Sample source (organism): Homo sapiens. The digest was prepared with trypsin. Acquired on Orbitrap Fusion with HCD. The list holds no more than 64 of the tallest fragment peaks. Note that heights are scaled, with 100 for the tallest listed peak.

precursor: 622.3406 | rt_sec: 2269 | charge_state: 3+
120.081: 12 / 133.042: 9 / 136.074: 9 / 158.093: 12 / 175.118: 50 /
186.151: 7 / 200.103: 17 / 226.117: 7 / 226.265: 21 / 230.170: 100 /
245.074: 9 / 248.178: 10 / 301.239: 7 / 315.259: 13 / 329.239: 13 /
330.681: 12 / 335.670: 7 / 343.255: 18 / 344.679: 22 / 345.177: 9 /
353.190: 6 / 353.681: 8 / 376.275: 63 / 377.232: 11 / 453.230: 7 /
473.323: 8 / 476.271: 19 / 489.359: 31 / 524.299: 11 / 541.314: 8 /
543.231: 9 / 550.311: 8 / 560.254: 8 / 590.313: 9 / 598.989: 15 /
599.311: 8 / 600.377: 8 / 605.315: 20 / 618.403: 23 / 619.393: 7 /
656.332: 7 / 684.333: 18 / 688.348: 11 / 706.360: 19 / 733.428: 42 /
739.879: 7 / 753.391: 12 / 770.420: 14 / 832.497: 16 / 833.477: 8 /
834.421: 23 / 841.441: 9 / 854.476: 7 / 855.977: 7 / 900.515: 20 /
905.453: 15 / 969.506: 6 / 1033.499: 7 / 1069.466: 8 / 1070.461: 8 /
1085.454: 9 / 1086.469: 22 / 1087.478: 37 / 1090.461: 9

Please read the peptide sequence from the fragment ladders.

Converting the precursor at m/z 622.3406 (3+) to neutral mass gives 1864.000 Da.

The y ions, taken from the C-terminus, build up from water plus a proton (19.018):
y1 376.275: +357.257 = K(+229.16)
y2 489.359: +113.084 = L/I
y3 618.403: +129.044 = E
y4 733.428: +115.025 = D
y5 832.497: +99.069 = V
From the end of the y ladder to the whole peptide (MH+): 1032.51 = a gap, left open

b series, read from the N-terminus, beginning at a proton (1.007):
b1 329.239: +328.232 = V with the terminal +229.16
b2 476.271: +147.032 = M(+15.99)
b3 605.315: +129.044 = E
b4 706.360: +101.045 = T
b5 834.421: +128.061 = Q
b6 905.453: +71.032 = A

b 905.453 plus y 832.497 differs from the neutral mass plus two protons by 128.06 = Q

The matched peptide is (tmt)-VM(ox)ETQAQVDELK(tmt), calculated mass 1864.002 Da. The masses do not tell L from I, so that choice is not read from the ladders.

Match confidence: 0.99
Assigned peaks: 230.17 [cleaved tag] | 301.24 [a1] | 329.24 [b1] | 376.28 [y1] | 476.27 [b2] | 489.36 [y2] | 541.31 [b3-64] | 605.32 [b3] | 618.40 [y3] | 688.35 [b4-18] | 706.36 [b4] | 733.43 [y4] | 770.42 [b5-64] | 832.50 [y5] | 834.42 [b5] | 905.45 [b6]